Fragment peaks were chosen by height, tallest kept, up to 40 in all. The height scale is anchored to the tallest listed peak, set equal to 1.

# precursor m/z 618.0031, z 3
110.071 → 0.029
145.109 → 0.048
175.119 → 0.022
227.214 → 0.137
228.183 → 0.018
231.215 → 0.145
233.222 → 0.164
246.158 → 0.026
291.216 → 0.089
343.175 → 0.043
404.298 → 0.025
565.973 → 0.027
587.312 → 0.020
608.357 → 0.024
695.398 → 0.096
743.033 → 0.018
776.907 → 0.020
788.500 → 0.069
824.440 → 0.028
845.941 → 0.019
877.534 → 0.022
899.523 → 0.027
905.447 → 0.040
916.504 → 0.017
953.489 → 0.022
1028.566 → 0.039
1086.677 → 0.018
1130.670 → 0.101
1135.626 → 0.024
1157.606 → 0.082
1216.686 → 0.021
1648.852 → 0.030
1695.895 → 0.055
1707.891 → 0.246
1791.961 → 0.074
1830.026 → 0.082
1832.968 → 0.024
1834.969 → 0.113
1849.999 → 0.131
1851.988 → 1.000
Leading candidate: [+144.1021]-K[+144.1021]YDEELYGK[+144.1021]PR, carrying a sodium ion in place of a proton (+21.982 Da) at an undetermined site
P(correct): 0.40
Observed mass: 1850.987 Da
Matched peaks:
m/z 145.109: intact tag
m/z 175.119: y1
m/z 695.398: b3
m/z 824.440: b4
m/z 877.534: y6
m/z 1028.566: y7
m/z 1157.606: y8
m/z 1851.988: precursor

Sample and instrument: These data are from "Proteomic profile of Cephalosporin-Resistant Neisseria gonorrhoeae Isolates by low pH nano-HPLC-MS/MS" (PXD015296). Taxon: Neisseria gonorrhoeae. Recorded for this sample: material: cells; medium: GC agar; time: 20 h growth; extract: whole-cell lysate, tryptic peptides; itraq channels: reference strain ATCC 49226 (114) and three cephalosporin-resistant clinical isolates (115, 116, 117). The sample was digested using trypsin. Note that the instrument was Q Exactive.